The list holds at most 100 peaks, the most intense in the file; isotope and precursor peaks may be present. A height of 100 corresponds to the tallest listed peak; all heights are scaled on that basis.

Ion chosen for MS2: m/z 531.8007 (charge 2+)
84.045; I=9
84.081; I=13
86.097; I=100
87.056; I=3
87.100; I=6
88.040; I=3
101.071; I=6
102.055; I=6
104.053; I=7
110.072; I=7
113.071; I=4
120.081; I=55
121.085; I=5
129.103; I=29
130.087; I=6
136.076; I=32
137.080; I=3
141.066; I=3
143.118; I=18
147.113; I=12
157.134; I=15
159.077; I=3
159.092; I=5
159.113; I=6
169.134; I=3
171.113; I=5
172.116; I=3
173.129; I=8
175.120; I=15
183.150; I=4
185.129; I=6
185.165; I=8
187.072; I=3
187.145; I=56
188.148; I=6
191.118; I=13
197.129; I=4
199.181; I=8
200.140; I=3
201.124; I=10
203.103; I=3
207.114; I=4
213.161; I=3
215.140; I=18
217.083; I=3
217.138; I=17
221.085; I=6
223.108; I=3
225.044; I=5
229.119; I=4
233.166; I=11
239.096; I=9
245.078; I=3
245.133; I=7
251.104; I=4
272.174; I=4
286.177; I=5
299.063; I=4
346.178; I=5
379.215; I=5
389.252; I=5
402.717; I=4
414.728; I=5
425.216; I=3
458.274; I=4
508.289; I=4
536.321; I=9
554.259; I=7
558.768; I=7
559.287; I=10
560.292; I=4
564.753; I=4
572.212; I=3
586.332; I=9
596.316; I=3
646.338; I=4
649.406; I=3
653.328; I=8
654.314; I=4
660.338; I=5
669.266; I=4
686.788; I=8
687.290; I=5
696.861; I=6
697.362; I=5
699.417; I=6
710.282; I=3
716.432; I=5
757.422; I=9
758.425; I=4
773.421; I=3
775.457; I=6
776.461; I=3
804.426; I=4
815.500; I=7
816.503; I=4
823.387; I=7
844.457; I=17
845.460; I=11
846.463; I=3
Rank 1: YSLLQSVPR
Estimated confidence: confident, 99%
PTMs: none
Explained intensity: 24%
Precursor neutral mass: 1061.587 Da
Peak identities:
imm(Q-NH3)	84.05
imm(L/I)	86.10
imm(L/I) iso1	87.10
imm(Q)	101.07
imm(Y)	136.08
imm(Y) iso1	137.08
y1	175.12
a2	223.11
b2	251.10
y2	272.17
b3-H2O	346.18
y4	458.27
y5	586.33
y6	699.42
b7-H2O	773.42

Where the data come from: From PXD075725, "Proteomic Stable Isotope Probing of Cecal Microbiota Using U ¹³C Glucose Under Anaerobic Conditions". Sample conditions: organism: mouse cecal microbiota; treatment: 100% U-13C glucose labelling; medium: deoxygenated M9 medium with 0.3 g/L sodium thioglycolate; setting: anaerobic incubation. The protease here was trypsin. Fragmentation was carried out by HCD, with Orbitrap Fusion Lumos as the instrument.